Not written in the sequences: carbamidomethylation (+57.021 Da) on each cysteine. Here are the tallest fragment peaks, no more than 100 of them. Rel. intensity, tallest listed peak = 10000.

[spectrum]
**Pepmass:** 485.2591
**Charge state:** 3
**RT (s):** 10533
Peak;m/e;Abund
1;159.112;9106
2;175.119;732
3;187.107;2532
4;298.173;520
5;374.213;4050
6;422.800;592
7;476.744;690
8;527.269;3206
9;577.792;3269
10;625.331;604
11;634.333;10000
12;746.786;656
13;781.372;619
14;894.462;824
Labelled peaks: 159.112: a2 | 175.119: y1 | 187.107: b2 | 374.213: y4 | 476.744: y10++ | 527.269: y11++ | 577.792: y12++ | 625.331: y13-H2O++ | 634.333: y13++
Proposed peptide: SVITTVISAADAAGR, carrying a sodium ion in place of a proton (+21.982 Da) at an undetermined site
Chance of being right: 40%

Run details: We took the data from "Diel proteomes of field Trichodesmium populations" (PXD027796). Peptides were generated by digestion with trypsin. Data were collected on Q Exactive HF.